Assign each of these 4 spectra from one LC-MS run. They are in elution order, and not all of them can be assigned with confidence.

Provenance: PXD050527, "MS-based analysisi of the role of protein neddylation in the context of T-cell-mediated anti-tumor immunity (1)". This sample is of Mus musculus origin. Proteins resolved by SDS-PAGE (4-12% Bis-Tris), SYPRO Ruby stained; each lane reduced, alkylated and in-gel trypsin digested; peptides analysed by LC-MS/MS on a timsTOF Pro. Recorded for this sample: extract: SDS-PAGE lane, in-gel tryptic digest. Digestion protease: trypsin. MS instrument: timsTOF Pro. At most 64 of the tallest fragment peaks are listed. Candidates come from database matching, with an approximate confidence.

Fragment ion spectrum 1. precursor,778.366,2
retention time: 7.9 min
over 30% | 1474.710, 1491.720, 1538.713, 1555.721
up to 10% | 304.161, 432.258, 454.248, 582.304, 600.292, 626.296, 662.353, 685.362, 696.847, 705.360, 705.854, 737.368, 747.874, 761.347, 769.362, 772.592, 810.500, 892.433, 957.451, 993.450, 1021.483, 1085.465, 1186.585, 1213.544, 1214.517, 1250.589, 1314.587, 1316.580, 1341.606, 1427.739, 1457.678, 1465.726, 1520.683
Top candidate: QLTQEM[Oxidation]M[Oxidation]TEKER (0.90)
Elemental formula: C61H106N18O25S2; Share of listed intensity explained: 37%; Bonds covered: 6 of 11; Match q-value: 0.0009; Taxon: Mus musculus
Fragment ions: 304.161 -> y2; 432.258 -> y3; 662.353 -> y5; 1085.465 -> y8; 1314.587 -> y10; 600.292 -> b5; 769.362 -> precursor-H2O++; 1555.721 -> precursor

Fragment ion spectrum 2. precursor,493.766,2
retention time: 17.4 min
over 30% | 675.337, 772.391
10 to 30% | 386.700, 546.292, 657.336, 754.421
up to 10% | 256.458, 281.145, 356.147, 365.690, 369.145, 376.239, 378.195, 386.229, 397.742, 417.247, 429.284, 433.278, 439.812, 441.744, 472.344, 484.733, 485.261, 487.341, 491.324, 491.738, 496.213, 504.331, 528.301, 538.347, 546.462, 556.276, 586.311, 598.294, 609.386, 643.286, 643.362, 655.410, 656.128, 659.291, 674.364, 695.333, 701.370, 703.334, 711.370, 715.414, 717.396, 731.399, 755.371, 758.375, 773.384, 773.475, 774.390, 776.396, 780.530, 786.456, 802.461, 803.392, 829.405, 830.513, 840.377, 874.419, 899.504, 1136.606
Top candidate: LTPEEIER (0.75)
Fragment ions: 417.247 -> y3; 546.292 -> y4; 675.337 -> y5; 772.391 -> y6; 386.700 -> y6++; 657.336 -> y5-H2O; 755.371 -> y6-NH3; 356.147 -> int PEE

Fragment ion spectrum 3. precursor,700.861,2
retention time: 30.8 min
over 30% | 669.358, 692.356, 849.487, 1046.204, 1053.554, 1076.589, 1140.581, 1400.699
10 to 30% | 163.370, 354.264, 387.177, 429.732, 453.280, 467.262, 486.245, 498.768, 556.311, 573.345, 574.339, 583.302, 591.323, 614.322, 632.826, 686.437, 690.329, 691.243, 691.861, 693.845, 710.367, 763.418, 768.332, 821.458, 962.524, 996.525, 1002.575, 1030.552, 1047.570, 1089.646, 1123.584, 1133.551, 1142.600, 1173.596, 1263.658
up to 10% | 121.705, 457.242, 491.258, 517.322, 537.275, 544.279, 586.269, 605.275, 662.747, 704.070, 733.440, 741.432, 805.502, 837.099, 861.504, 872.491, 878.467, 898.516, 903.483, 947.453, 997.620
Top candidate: M[Oxidation]ISGM[Oxidation]YLGEIVR (0.60)
Fragment ions: 573.345 -> y5; 686.437 -> y6; 849.487 -> y7; 996.525 -> y8; 498.768 -> y8++; 1053.554 -> y9; 1140.581 -> y10; 556.311 -> y5-NH3; 1076.589 -> y10-CH4SO; 387.177 -> b4-H2O; 691.861 -> precursor-H2O++; 692.356 -> precursor-NH3++; 1400.699 -> precursor

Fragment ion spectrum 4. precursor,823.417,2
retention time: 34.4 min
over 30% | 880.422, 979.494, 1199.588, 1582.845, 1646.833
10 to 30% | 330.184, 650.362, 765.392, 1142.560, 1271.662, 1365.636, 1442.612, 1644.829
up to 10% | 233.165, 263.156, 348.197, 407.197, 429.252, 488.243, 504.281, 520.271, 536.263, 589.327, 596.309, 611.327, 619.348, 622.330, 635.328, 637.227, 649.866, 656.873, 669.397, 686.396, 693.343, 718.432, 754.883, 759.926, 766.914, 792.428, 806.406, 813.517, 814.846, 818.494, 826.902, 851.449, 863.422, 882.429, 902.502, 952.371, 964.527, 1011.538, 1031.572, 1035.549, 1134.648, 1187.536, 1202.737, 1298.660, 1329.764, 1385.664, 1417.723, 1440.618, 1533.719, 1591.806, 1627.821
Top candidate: FISVGYVDDTQFVR (0.95)
Elemental formula: C76H112N18O23; Share of listed intensity explained: 42%; Bonds covered: 8 of 13; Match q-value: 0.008
Fragment ions: 650.362 -> y5; 765.392 -> y6; 880.422 -> y7; 979.494 -> y8; 1142.560 -> y9; 1199.588 -> y10; 1298.660 -> y11; 1385.664 -> y12; 693.343 -> y12++; 348.197 -> b3; 504.281 -> b5; 330.184 -> b3-H2O; 429.252 -> b4-H2O; 863.422 -> b8-H2O; 233.165 -> a2; 407.197 -> int SVGY